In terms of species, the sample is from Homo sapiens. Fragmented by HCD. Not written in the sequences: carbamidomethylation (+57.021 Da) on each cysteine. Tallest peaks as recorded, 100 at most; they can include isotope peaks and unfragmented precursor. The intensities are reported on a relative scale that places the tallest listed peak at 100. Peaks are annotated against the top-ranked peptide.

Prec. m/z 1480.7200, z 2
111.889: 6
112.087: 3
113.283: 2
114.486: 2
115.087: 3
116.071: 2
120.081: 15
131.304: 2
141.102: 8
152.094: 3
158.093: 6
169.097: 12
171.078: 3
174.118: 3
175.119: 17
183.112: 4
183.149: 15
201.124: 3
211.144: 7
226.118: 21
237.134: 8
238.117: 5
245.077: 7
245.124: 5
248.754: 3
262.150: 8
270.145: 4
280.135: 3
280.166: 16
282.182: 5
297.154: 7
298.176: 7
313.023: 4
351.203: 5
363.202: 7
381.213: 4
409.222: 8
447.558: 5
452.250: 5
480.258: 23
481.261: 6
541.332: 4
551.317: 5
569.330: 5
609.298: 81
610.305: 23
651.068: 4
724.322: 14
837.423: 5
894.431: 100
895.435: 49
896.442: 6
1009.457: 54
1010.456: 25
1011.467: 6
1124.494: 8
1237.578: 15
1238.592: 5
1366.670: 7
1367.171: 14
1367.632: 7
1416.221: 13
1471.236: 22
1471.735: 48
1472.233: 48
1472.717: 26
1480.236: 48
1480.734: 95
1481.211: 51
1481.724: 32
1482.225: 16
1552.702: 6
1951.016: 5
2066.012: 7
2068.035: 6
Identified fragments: y1 at 175.119; y2 at 262.150; y3 at 409.222; y4 at 480.258; y5 at 609.298; y6 at 724.322; y7 at 837.423; y8 at 894.431; y9 at 1009.457; y10 at 1124.494; y11 at 1237.578; y13 at 1552.702; b18 at 1951.016; b19 at 2066.012; y1-NH3 at 158.093; y2-NH3 at 245.124; a2 at 201.124; a3 at 298.176; precursor-H2O²⁺ at 1471.236; precursor-NH3²⁺ at 1471.735; precursor²⁺ at 1480.236; internal-PQ at 226.118; internal-DE at 245.077; internal-PQA at 297.154; imm(R-NH3) at 112.087; imm(F) at 120.081; y4 iso1 at 481.261; y5 iso1 at 610.305; y8 iso1 at 895.435; y8 iso2 at 896.442; y9 iso1 at 1010.456; y9 iso2 at 1011.467; precursor-NH3²⁺ iso1 at 1472.233; precursor²⁺ iso1 at 1480.734
Candidate: EVPRPQALSGSSVVWELDDGLDEAFSR with an M+1 precursor, weak; or EVPRPQ[+0.9840]ALSGSSVVWELDDGLDEAFSR, very weak
A deamidated peptide is hard to tell from a heavier isotope of the unmodified one.
Organism: Homo sapiens